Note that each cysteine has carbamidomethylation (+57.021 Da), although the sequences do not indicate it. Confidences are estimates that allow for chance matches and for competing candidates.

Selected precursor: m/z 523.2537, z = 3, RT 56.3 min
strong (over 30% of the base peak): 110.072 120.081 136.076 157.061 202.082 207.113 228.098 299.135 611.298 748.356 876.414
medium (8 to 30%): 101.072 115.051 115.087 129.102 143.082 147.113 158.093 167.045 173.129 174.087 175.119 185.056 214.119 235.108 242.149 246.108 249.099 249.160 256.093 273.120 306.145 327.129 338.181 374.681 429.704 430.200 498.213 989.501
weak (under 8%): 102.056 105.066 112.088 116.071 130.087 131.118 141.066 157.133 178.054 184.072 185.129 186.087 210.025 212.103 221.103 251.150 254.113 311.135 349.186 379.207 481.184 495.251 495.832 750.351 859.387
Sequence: SNAAAYLQHLCYR as its M+1 isotope (prob. 0.90)
Mods: only the fixed ones | Theoretical neutral mass: 1565.7409 Da | Intensity explained: 66% | Bonds covered: 9 of 12 | Source protein: Catenin delta-1 (CTNND1, O60716) | Location: 384-396
Fragment annotation: 136.076 (Y immonium), 202.082 (b2), 748.356 (y5), 876.414 (y6), 110.072 (H immonium), 611.298 (y4), 207.113 (int. AY-CO), 235.108 (int. AY), 175.119 (y1), 498.213 (y3), 185.056 (b2-NH3), 273.120 (b3), 143.082 (int. AA), 989.501 (y7), 214.119 (int. AAA), 115.087 (int. AA-CO), 256.093 (b3-NH3), 306.145 (int. AAY), 374.681 (y5++), 101.072 (Q immonium), 430.200 (y6-NH3++), 158.093 (y1-NH3), 174.087 (a2), 327.129 (b4-NH3), 338.181 (y2), 242.149 (int. LQ), 495.251 (y7++), 859.387 (y6-NH3), 251.150 (int. HL), 379.207 (int. LQH), 186.087 (int. NA), 112.088 (R-NH3 immonium), 184.072 (b2-H2O), 481.184 (y3-NH3)

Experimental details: The biological source of the sample is Homo sapiens. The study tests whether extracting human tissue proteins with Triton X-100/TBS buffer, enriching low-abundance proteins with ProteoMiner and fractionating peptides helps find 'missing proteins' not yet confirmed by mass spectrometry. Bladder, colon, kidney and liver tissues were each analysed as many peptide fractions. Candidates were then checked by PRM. The digestion used trypsin. Peptides were fragmented with HCD.